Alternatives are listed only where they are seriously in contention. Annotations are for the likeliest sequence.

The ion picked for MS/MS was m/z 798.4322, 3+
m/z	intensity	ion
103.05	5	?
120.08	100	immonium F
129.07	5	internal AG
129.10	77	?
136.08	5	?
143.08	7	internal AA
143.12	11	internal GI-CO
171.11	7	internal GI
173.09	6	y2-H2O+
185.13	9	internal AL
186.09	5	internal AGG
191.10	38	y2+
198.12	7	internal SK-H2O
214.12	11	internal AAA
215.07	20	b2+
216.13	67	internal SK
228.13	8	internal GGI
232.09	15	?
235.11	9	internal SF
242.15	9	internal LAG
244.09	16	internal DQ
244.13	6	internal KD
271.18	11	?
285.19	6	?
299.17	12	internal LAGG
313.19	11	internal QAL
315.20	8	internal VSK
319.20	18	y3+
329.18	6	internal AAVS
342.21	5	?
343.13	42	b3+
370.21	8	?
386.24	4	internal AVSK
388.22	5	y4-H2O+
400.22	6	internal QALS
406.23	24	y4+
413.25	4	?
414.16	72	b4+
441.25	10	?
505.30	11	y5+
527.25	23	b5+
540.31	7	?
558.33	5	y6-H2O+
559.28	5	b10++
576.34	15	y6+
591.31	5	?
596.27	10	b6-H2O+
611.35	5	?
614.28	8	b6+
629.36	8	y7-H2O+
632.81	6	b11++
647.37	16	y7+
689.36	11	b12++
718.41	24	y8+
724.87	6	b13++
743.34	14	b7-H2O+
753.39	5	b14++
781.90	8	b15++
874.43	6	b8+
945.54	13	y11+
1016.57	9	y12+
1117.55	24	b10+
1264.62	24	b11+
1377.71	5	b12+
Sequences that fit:
- (ac)-GDQALSFLKDFLAGGIAAAVSKTA: 99%
Chemical formula: C108H173N27O34
Theoretical neutral mass: 2392.2638 Da
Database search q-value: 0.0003
Species: Mus musculus

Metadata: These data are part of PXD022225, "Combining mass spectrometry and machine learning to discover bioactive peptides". Derived from Mus musculus. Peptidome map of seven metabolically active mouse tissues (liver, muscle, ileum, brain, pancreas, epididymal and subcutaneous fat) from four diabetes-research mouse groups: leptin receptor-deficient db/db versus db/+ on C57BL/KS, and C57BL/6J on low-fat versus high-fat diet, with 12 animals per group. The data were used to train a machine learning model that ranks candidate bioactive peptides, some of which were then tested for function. Experimental condition: material: brain; strain: C57BL/KS; genotype: Lepr db/+; health: lean control; time: age 15 weeks. The samples were not digested with a protease. Tandem mass spectra were obtained by HCD.